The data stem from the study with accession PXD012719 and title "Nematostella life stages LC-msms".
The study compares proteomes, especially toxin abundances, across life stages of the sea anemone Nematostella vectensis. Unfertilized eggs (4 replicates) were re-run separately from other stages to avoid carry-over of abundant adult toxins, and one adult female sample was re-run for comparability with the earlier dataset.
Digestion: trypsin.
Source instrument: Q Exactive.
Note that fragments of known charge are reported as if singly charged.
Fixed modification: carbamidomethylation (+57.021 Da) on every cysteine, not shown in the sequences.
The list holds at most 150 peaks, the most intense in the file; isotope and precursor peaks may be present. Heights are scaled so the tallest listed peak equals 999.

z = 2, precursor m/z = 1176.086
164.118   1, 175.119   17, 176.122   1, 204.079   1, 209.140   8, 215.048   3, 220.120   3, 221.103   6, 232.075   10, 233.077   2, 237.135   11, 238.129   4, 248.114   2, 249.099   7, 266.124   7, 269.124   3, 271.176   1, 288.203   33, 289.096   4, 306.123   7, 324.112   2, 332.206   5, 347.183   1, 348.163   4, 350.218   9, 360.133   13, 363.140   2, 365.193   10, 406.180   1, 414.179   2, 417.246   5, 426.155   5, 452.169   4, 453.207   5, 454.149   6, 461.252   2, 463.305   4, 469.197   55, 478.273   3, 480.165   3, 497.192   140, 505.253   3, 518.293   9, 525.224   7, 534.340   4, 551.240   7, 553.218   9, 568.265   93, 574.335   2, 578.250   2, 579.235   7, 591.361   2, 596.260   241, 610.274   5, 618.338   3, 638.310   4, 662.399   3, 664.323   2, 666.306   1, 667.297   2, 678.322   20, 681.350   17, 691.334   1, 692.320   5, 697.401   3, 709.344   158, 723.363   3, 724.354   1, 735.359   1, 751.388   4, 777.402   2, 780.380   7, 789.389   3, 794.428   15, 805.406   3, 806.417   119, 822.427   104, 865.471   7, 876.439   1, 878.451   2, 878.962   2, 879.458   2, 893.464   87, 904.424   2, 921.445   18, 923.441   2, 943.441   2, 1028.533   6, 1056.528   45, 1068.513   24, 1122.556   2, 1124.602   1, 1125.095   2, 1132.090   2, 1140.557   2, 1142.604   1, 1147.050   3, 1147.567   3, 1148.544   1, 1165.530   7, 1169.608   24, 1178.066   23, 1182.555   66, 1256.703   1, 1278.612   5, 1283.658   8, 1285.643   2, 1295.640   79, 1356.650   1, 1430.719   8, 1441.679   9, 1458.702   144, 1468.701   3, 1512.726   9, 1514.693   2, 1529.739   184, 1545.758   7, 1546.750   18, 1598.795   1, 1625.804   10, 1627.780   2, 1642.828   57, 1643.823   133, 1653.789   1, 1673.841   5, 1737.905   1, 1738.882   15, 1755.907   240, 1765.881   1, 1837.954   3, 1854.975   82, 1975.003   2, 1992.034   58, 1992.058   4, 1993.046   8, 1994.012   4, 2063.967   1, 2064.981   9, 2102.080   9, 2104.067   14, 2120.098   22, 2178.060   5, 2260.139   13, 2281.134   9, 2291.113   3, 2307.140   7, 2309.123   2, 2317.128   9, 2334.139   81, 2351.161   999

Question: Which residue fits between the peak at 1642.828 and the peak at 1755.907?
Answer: The gap is 113.079, which matches leucine or isoleucine (L/I), residue mass 113.084.

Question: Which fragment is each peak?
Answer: y1 = 175.119 | y2 = 288.203 | y3 = 417.246 | y4 = 518.293 | y5 = 678.322 | y6 = 806.417 | y7 = 921.445 | y8 = 1068.513 | y9 = 1182.555 | y10 = 1295.640 | y11 = 1458.702 | y12 = 1529.739 | y13 = 1642.828 | y14 = 1755.907 | y14^2+ = 878.451 | y15 = 1854.975 | y16 = 1992.034 | y17 = 2120.098 | y18^2+ = 1140.557 | b2 = 232.075 | b3 = 360.133 | b4 = 497.192 | b5 = 596.260 | b6 = 709.344 | b7 = 822.427 | b8 = 893.464 | b9 = 1056.528 | b10 = 1169.608 | b11 = 1283.658 | b12 = 1430.719 | b13 = 1545.758 | b14 = 1673.841 | b17 = 2063.967 | y2-17 = 271.176 | y6-17 = 789.389 | y7-17 = 904.424 | y9-17 = 1165.530 | y10-17 = 1278.612 | y11-17 = 1441.679 | y13-17 = 1625.804 | y14-18 = 1737.905 | y14-17 = 1738.882 | y15-17 = 1837.954 | y16-17 = 1975.003 | y17-18 = 2102.080 | b4-17 = 480.165 | b5-18 = 578.250 | b5-17 = 579.235 | b6-18 = 691.334 | b6-17 = 692.320 | b7-17 = 805.406 | b8-17 = 876.439 | a2 = 204.079 | a4 = 469.197 | a5 = 568.265 | a6 = 681.350 | a7 = 794.428 | a8 = 865.471 | a9 = 1028.533 | p = 2351.161 | internal HV-28 = 209.140 | internal HV = 237.135 | internal QH-28 = 238.129 | internal QH = 266.124 | internal CQ = 289.096 | internal HVI = 350.218 | internal QHV = 365.193 | internal CQH = 426.155 | internal HVIL = 463.305 | internal QHVI = 478.273 | internal CQHV = 525.224 | y1 isotope = 176.122 | b2 isotope = 233.077 | y16 isotope = 1993.046

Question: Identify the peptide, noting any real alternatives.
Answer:
1. ACQHVILAYLNFDKCTELR: 99%

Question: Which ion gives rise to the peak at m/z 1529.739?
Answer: The m/z 1529.739 peak is y12, meaning the last 12 residues (AYLNFDKCTELR), charge 1+.

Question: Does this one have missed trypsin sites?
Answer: Missed after K14; count 1.